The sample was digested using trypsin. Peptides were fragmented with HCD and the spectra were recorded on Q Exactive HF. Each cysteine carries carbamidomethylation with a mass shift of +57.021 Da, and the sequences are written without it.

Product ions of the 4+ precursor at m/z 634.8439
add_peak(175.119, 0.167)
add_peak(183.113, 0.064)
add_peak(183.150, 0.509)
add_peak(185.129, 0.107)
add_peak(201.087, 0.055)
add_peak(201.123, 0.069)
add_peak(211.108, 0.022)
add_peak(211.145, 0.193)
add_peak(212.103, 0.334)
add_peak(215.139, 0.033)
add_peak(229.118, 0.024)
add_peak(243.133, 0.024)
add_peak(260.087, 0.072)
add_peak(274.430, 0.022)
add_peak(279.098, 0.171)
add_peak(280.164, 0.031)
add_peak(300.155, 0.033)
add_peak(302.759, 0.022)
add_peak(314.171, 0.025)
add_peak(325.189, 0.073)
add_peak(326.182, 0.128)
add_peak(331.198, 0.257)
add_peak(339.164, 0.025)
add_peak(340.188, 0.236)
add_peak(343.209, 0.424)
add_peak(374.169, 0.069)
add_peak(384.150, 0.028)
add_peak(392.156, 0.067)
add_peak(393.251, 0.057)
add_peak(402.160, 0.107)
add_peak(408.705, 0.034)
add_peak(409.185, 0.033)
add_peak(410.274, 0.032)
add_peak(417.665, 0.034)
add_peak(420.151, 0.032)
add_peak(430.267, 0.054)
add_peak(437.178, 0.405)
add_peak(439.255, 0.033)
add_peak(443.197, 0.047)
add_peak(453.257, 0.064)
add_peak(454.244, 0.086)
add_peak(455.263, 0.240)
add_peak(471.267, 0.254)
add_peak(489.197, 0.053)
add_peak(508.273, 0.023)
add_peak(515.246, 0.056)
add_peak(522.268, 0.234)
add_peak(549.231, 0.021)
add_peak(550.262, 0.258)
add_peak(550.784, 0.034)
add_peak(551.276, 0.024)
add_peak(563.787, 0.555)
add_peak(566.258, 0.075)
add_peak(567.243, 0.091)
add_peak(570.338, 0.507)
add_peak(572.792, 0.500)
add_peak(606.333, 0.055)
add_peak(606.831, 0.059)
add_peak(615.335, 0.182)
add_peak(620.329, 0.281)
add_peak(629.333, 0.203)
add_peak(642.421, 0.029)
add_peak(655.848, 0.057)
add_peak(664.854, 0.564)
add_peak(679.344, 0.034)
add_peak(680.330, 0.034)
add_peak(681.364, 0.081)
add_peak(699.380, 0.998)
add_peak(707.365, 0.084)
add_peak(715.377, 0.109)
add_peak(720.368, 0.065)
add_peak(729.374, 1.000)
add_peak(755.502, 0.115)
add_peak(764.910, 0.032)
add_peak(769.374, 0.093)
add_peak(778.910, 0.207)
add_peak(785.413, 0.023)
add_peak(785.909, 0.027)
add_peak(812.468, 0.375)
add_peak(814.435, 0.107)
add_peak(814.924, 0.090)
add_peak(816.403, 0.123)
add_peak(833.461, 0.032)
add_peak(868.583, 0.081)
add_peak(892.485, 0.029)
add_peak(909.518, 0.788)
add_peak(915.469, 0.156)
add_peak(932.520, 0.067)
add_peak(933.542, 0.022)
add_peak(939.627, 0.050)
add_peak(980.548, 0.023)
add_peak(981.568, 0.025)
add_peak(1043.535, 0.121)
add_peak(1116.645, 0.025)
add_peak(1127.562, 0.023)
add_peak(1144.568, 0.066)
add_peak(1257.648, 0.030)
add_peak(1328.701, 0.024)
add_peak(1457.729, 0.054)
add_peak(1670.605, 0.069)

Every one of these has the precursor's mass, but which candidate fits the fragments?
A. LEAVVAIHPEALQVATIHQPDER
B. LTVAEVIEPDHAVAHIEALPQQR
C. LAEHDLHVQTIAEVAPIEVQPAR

Candidate C. b and y ions that find a matching peak: 3 for A, 2 for B and 27 for C.

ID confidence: near certain
Assigned peaks:
y1: 175.119
y3: 343.209
y4: 471.267
y5: 570.338
y6: 699.380
y7: 812.468
y8: 909.518
y8++: 455.263
y9: 980.548
b2: 185.129
b3: 314.171
b5: 566.258
b6: 679.344
b7: 816.403
b7++: 408.705
b8: 915.469
b9: 1043.535
b9++: 522.268
b10: 1144.568
b10++: 572.792
b11++: 629.333
b12: 1328.701
b12++: 664.854
b13: 1457.729
b13++: 729.374
b14++: 778.910
b15++: 814.435
y3-NH3: 326.182
y4-H2O: 453.257
y4-NH3: 454.244
y6-H2O: 681.364
y8-NH3: 892.485
b10-NH3: 1127.562
b10-H2O++: 563.787
b11-H2O++: 620.329
b12-H2O++: 655.848
b13-H2O++: 720.368
internal-PI-CO: 183.150
internal-AE: 201.087
internal-DL-CO: 201.123
internal-PI: 211.145
internal-TI: 215.139
internal-DL: 229.118
internal-IE: 243.133
internal-AEV: 300.155
internal-VQP: 325.189
internal-PIE: 340.188
internal-PIEV: 439.255